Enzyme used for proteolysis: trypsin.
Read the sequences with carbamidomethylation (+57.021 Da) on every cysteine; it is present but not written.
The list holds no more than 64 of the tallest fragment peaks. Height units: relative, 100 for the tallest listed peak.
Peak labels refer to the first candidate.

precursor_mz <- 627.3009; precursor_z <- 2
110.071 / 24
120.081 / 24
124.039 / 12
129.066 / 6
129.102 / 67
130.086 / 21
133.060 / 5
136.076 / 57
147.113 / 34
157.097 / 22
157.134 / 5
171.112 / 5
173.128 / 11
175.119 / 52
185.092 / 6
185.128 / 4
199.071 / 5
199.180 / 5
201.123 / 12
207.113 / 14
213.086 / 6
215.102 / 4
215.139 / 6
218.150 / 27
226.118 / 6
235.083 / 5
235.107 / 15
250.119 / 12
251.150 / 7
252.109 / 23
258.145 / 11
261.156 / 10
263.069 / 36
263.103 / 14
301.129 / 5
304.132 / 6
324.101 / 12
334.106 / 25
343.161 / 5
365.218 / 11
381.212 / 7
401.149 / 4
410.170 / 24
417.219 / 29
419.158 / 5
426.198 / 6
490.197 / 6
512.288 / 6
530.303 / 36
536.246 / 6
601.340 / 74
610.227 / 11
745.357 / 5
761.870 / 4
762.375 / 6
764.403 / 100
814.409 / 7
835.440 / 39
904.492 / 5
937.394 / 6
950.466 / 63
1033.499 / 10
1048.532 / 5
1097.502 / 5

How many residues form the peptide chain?
The peptide has 12 residues.

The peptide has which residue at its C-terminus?
R = arginine.

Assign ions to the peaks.
- y1 +R, 175.119
- y4 +NAG, 417.219
- y5 +I, 530.303
- y6 +A, 601.340
- y7 +Y, 764.403
- y8 +A, 835.440
- y9 +D, 950.466
- y10 +M[Oxidation], 1097.502
- b2 +GV, 157.097
- b3 +M[Oxidation], 304.132
- b4 +D, 419.158
- b5 +A, 490.197
- y10-CH4SO, 1033.499
- b4-H2O, 401.149
- b5-CH4SO, 426.198
- a2, 129.102
- int. AG, 129.066
- int. AI-CO, 157.134
- int. AI, 185.128
- int. AY-CO, 207.113
- int. AY, 235.107
- int. M[Oxidation]D, 263.069
- int. M[Oxidation]DA, 334.106
- imm. Y, 136.076

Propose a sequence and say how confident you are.
#1 GVM[Oxidation]DAYAINAGR (0.99)

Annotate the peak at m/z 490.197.
m/z 490.197 is b5: the first 5 residues (GVMDA), charge 1+.

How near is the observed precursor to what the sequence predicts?
The calculated m/z equals 627.3008; accordingly, the error equals +0.2 ppm.